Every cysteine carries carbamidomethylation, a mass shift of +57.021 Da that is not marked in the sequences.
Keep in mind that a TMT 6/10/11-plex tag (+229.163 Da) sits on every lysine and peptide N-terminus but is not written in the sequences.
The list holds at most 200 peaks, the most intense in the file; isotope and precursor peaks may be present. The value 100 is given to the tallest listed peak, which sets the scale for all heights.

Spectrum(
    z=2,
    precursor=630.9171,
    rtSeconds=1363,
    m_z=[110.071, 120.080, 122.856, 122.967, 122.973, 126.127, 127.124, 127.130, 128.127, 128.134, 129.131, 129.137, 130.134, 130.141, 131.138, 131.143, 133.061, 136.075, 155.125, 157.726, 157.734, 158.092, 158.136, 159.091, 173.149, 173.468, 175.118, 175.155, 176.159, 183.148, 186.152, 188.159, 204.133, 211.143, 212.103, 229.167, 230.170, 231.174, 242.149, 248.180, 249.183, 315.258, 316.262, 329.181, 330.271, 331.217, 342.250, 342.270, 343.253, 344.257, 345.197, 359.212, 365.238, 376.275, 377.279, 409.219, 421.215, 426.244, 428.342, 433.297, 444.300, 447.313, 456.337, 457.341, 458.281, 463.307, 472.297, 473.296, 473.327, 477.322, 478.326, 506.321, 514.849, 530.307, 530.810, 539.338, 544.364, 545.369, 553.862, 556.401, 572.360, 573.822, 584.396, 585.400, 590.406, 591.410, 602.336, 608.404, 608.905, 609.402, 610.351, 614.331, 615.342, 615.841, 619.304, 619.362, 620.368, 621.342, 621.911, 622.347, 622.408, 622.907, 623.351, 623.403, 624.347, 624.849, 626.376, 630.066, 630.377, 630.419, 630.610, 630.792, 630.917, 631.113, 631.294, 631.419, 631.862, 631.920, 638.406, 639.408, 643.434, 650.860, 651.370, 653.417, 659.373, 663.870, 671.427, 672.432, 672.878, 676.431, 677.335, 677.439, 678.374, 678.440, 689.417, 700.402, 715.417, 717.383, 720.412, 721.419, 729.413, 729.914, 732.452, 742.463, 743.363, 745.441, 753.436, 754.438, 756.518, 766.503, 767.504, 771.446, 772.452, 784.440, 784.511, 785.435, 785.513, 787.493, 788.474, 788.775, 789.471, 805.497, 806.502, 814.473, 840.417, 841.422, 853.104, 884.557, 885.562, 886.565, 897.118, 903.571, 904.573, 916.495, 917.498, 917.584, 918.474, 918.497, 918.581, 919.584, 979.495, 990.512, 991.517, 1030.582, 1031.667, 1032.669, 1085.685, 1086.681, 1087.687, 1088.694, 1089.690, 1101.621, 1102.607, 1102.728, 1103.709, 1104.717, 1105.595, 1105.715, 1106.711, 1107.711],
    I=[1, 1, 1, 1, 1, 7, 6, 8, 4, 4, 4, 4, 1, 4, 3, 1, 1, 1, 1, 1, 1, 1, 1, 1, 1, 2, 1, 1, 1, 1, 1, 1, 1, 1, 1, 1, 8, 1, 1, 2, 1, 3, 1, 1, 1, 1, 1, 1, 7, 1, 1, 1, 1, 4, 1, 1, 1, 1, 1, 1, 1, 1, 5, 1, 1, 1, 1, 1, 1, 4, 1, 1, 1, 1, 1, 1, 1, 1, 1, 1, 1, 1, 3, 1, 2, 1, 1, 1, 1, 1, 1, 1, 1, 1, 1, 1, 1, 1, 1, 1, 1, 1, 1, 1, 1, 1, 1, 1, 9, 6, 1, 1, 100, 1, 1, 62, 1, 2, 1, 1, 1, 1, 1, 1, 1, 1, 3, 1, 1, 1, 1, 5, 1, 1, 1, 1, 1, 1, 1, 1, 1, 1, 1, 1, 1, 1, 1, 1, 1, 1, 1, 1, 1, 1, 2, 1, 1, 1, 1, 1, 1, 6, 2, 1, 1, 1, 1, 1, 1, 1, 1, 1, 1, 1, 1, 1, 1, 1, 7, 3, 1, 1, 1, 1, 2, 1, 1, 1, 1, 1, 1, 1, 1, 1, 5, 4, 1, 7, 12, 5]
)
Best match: LIQSITK, 99%
Modified residues: only the fixed ones
Formula: C52[13C]8H107N11[15N]2O15
Intensity explained: 74%
Bonds covered: 6 of 6
Protein match: ATP-dependent RNA helicase (CTHT_0033080, G0S5I5)
Protein positions: 88-94
Species: Chaetomium thermophilum
Precursor neutral mass: 1259.820 Da
Explained peaks:
tag reporter 126.127
tag reporter 127.124
tag reporter 127.130
tag reporter 128.127
tag reporter 128.134
tag reporter 129.131
tag reporter 129.137
tag reporter 130.134
tag reporter 130.141
tag reporter 131.138
tag reporter 131.143
cleaved tag 230.170
cleaved tag 13C 231.174
internal-IQ 242.149
a_1 315.258
a_1 13C 316.262
internal-IQS 329.181
b_1 343.253
b_1 13C 344.257
y_1 376.275
y_1 13C 377.279
a_2 428.342
b_2 456.337
b_2 13C 457.341
y_2 477.322
y_2 13C 478.326
a_3 556.401
b_3 584.396
b_3 13C 585.400
y_3 590.406
y_3 13C 591.410
precursor-H2O^2 621.911
precursor-NH3^2 622.408
precursor-NH3^2 13C 622.907
precursor-NH3^2 13C2 623.403
precursor^2 630.917
precursor^2 13C 631.419
precursor^2 13C2 631.920
a_4 643.434
b_4-H2O 653.417
b_4 671.427
b_4 13C 672.432
y_4 677.439
y_4 13C 678.440
a_5 756.518
b_5-H2O 766.503
b_5-H2O 13C 767.504
b_5 784.511
b_5 13C 785.513
y_5-H2O 787.493
y_5-NH3 788.474
y_5-NH3 13C 789.471
y_5 805.497
y_5 13C 806.502
b_6 885.562
b_6 13C 886.565
y_6 918.581
y_6 13C 919.584

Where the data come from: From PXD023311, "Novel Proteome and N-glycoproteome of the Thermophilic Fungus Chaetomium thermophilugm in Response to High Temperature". Taxon: Thermochaetoides thermophila. Sample details: strain: CGMCC 3.17990; material: mycelium; medium: CCM medium; time: 3 days growth; temperature: 30, 50 and 55 °C mixed in one TMT set; fraction: 9. Digestion was done with trypsin. Mass spectrometer: Q Exactive Plus. Fragmentation method: HCD.